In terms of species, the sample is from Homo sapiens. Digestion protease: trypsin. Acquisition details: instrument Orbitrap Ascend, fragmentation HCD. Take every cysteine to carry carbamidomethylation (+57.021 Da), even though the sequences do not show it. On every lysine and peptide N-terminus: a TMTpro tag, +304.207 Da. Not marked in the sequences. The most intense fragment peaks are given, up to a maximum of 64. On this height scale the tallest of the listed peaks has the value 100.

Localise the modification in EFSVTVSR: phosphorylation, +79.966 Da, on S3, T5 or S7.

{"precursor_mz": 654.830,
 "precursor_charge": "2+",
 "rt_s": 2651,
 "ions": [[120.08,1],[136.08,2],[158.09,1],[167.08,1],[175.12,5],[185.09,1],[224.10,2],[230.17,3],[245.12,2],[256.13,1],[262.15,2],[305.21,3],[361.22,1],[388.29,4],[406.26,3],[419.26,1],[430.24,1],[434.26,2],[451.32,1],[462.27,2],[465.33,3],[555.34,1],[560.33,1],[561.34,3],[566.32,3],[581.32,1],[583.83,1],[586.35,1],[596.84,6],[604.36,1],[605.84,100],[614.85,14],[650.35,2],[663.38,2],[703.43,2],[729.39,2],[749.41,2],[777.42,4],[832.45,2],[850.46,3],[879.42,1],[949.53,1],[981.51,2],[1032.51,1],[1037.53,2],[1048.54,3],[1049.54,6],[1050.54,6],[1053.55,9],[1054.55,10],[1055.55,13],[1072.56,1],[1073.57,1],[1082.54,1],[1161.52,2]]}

y4 at 462.27 and y5 at 561.34 can be matched with the modification on S3, but not with it on T5. Compatible with y2 at 262.15, y4 at 462.27 and y5 at 561.34: S3. Not compatible: S7. The answer is S3, corresponding to EFS[Phospho]VTVSR.

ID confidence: 99%
Fragment matches: imm. F = 120.08, y1-NH3 = 158.09, y1 = 175.12, y2-NH3 = 245.12, y2 = 262.15, cleaved tag = 305.21, y3 = 361.22, a1 = 406.26, b1 = 434.26, y4 = 462.27, y5 = 561.34, b2 = 581.32, prec-H3PO4(2+) = 605.84, b3-H3PO4 = 650.35, b4-H3PO4 = 749.41, y7-H3PO4 = 777.42, b5-H3PO4 = 850.46, b6-H3PO4 = 949.53